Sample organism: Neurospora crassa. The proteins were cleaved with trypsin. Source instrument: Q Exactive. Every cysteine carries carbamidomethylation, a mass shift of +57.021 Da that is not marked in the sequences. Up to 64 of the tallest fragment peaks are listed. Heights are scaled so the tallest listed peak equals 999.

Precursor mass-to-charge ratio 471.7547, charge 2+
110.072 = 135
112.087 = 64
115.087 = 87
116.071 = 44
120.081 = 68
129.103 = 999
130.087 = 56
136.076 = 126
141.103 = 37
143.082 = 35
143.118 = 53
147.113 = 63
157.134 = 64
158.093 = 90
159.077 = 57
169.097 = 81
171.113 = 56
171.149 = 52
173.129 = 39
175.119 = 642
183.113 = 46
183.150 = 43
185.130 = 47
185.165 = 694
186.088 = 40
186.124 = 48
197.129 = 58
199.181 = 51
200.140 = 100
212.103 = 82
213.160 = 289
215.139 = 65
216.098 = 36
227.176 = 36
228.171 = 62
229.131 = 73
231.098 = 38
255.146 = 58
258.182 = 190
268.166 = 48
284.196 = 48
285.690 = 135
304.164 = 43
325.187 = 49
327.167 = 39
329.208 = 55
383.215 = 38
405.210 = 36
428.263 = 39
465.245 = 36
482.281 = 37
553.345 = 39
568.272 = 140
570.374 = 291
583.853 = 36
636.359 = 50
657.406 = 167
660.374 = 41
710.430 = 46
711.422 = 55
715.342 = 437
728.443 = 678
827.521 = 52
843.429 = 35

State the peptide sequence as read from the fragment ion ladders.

The precursor appears at m/z 471.7547 with charge 2+; its neutral mass is 941.495 Da.

y fragments, read from the C-terminus, starting with one water and one proton (19.018):
y1 175.119: +156.101 = R
y2 304.164: +129.045 = E
y3 405.210: +101.046 = T
y4 568.272: +163.062 = Y
y5 715.342: +147.070 = F
y6 843.429: +128.087 = K
From the last y ion to the whole peptide (MH+): 99.07 = V

Matched peptide: VKFYTER. Calculated mass: 941.497 Da.

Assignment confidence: secure, 99%
Peak annotations:
| m/z | ion |
|---|---|
| 175.119 | y1 |
| 304.164 | y2 |
| 405.210 | y3 |
| 568.272 | y4 |
| 715.342 | y5 |
| 843.429 | y6 |
| 228.171 | b2 |
| 158.093 | y1-NH3 |
| 112.087 | imm R-NH3 |
| 120.081 | imm F |
| 136.076 | imm Y |